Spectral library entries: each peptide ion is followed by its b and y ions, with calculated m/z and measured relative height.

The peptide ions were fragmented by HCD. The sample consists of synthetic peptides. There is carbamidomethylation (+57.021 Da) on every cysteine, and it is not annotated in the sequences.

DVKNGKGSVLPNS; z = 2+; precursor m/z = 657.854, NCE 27
106.050;1 y(1),
215.103;3 b(2),
220.093;5 y(2),
317.146;100 y(3),
343.198;2 b(3),
430.230;11 y(4),
457.241;4 b(4),
499.785;1 b(10)²⁺,
548.311;4 b(11)²⁺,
550.807;18 y(11)²⁺,
600.341;12 y(12)²⁺,
605.333;10 b(12)²⁺,
642.357;3 b(6),
673.352;2 y(7),
786.410;1 b(8),
858.468;3 y(9),
885.479;9 b(9),
972.511;9 y(10),
998.563;62 b(10),
1100.606;2 y(11)

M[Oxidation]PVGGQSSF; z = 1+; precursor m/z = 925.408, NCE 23
245.095;23 b(2),
340.150;6 y(3),
344.164;71 b(3),
401.185;24 b(4),
458.207;26 b(5),
468.209;8 y(4),
525.230;7 y(5),
582.252;73 y(6),
586.265;100 b(6),
673.297;73 b(7),
681.320;58 y(7),
760.329;67 b(8),
778.373;28 y(8)

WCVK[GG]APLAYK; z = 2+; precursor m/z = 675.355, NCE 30
147.113;32 y(1),
310.176;44 y(2),
347.117;79 b(2),
381.213;26 y(3),
446.186;17 b(3),
452.766;7 y(7)²⁺,
494.297;3 y(4),
502.300;16 y(8)²⁺,
520.771;2 b(8)²⁺,
582.316;37 y(9)²⁺,
591.350;97 y(5),
662.387;94 y(6),
688.324;10 b(4),
759.361;13 b(5),
904.525;75 y(7),
969.497;6 b(7),
1003.594;100 y(8),
1040.535;14 b(8),
1163.624;30 y(9),
1203.598;6 b(9)

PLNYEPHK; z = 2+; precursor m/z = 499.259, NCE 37
147.113;44 y(1),
211.144;28 b(2),
284.172;23 y(2),
325.187;19 b(3),
381.224;100 y(3),
488.250;5 b(4),
510.267;8 y(4),
617.293;5 b(5),
673.330;13 y(5),
714.346;5 b(6),
787.373;49 y(6),
900.457;33 y(7)

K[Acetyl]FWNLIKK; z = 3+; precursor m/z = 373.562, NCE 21
147.113;14 y(1),
194.650;6 y(3)²⁺,
251.192;15 y(4)²⁺,
252.634;2 b(3)²⁺,
275.208;26 y(2),
308.213;6 y(5)²⁺,
309.655;5 b(4)²⁺,
318.181;31 b(2),
366.197;2 b(5)²⁺,
388.292;63 y(3),
401.253;86 y(6)²⁺,
474.787;100 y(7)²⁺,
501.376;30 y(4),
504.261;16 b(3),
615.419;19 y(5),
618.303;50 b(4),
731.388;18 b(5),
801.498;5 y(6)

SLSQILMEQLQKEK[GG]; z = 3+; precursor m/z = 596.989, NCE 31
201.123;100 b(2),
261.156;50 y(1),
288.155;16 b(3),
323.680;3 y(4)²⁺,
380.222;3 y(5)²⁺,
390.198;22 y(2),
416.214;18 b(4),
444.251;5 y(6)²⁺,
508.772;5 y(7)²⁺,
518.293;68 y(3),
529.298;20 b(5),
574.292;28 y(8)²⁺,
630.834;27 y(9)²⁺,
642.382;13 b(6),
646.352;60 y(4),
687.376;26 y(10)²⁺,
751.406;5 y(11)²⁺,
759.436;60 y(5),
773.423;7 b(7),
794.922;52 y(12)²⁺,
887.495;23 y(6),
902.465;6 b(8),
1016.537;36 y(7),
1147.578;31 y(8),
1260.662;20 y(9),
1373.746;5 y(10)